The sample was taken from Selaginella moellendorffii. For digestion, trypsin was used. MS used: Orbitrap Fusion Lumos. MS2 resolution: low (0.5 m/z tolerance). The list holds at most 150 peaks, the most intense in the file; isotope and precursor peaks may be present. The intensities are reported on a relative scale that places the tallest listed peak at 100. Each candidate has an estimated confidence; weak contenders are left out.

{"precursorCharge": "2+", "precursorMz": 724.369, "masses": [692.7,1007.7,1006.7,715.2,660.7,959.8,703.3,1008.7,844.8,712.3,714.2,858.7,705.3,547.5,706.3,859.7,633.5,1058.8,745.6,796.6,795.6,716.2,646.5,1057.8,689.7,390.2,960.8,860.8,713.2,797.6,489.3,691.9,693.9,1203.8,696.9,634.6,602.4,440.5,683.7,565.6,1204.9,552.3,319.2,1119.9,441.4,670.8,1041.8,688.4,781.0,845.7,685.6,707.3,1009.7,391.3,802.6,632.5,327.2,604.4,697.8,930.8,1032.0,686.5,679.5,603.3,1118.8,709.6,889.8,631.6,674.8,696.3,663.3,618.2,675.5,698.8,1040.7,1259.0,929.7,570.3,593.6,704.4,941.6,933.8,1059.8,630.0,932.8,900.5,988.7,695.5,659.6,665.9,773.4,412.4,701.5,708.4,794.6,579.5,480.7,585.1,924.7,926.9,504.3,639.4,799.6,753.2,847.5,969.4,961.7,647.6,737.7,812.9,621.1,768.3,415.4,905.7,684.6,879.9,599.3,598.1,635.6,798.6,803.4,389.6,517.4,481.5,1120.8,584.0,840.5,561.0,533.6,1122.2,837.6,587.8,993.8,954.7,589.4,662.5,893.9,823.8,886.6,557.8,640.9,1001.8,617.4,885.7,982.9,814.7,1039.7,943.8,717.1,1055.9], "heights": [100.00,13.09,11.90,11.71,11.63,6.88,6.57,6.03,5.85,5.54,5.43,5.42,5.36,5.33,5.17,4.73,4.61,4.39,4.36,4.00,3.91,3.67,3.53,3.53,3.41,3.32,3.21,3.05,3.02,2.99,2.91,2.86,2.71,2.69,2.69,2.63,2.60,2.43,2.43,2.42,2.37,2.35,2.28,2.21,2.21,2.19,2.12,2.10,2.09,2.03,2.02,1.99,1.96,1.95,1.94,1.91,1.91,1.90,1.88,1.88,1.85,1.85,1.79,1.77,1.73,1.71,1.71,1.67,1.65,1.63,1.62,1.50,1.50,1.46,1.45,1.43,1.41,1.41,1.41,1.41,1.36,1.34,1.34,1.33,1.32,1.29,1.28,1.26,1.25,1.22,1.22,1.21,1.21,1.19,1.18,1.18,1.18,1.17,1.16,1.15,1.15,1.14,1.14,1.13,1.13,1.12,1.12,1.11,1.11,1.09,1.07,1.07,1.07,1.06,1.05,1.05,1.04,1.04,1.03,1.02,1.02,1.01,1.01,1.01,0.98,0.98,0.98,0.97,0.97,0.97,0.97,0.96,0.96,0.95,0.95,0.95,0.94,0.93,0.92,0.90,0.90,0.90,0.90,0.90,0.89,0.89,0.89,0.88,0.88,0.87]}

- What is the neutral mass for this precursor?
  Take the m/z, subtract 1.00728, multiply what remains by 2, and you get 1446.723 Da.

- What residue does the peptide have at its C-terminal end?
  That is lysine (K).

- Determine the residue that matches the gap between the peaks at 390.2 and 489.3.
  It works out to 99.1, which fits valine (V) (residue mass 99.1).

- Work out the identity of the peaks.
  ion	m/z
y4	547.5
y5	646.5
y6	745.6
y7	844.8
y8	959.8
y9	1058.8
y10^2+	565.6
b2	319.2
b3	390.2
b4	489.3
b9	1057.8
y9-NH3	1041.8
precursor-H2O^2+	715.2
y5 13C	647.6
y7 13C	845.7
y8 13C	960.8
y9 13C	1059.8

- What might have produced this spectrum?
  (+42.01)-M(+15.99)EAVDVVVRPM(+15.99)K, near certain

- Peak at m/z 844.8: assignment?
  m/z 844.8 is labelled y7, which refers to the last 7 residues (VVVRPMK), charge 1+.

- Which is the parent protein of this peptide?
  Protein transport protein Sec61 subunit gamma (SELMODRAFT_228208, D8RRD8), residues 1 to 12.

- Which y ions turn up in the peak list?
  y4, y5, y6, y7, y8, y9 and y10.

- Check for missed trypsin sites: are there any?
  It has none.